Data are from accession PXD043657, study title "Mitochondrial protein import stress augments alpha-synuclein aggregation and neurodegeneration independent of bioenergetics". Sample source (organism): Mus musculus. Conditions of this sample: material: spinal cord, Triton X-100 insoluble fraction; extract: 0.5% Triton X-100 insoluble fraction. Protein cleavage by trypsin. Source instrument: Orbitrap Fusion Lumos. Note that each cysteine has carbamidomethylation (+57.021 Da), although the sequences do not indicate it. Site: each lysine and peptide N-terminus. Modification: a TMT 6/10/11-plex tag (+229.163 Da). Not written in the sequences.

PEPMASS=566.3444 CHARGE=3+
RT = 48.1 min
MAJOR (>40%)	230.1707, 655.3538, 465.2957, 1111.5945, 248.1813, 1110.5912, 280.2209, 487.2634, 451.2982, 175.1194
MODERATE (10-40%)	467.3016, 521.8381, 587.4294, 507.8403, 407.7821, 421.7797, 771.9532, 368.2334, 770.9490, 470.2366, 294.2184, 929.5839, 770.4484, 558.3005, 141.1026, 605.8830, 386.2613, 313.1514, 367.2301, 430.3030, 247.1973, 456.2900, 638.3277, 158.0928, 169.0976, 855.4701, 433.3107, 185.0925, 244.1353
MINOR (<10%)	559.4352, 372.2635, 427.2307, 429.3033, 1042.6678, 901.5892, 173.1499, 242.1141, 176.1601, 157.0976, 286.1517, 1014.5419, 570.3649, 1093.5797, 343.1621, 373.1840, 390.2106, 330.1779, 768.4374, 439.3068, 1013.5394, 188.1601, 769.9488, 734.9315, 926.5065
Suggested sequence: KPSASLPAPSGAR
Conf.: 0.99
Next best: none close
Modified residues: only the fixed ones
Formula: C69[13C]8H131N19[15N]2O21
Calculated mass: 1696.0037 Da
Precursor mass error: +4.5 ppm
Matched intensity: 65%
Bond coverage: 10 of 12
Protein: Echinoderm microtubule-associated protein-like 1 (Eml1, Q05BC3)
Neutral mass: 1696.011 Da
Order not fixed by the main ion series: S10-A12
Peak assignments:
* 141.1026 = int. PA-CO
* 157.0976 = int. PS-CO
* 158.0928 = y1-NH3
* 169.0976 = int. PA
* 175.1194 = y1
* 185.0925 = int. PS
* 230.1707 = whole tag
* 242.1141 = int. PSG
* 244.1353 = y5²⁺
* 286.1517 = y3-NH3
* 294.2184 = b1²⁺
* 313.1514 = int. APSG
* 343.1621 = int. PSAS
* 373.1840 = y4-NH3
* 386.2613 = b3²⁺
* 390.2106 = y4
* 421.7797 = b4²⁺
* 456.2900 = b5-H2O²⁺
* 465.2957 = b5²⁺
* 470.2366 = y5-NH3
* 487.2634 = y5
* 521.8381 = b6²⁺
* 558.3005 = y6
* 559.4352 = a1
* 570.3649 = b7²⁺
* 587.4294 = b1
* 605.8830 = b8²⁺
* 638.3277 = y7-NH3
* 655.3538 = y7
* 768.4374 = y8
* 855.4701 = y9
* 901.5892 = a5
* 926.5065 = y10
* 929.5839 = b5
* 1013.5394 = y11
* 1014.5419 = y11 isotope
* 1042.6678 = b6
* 1110.5912 = y12
* 1111.5945 = y12 isotope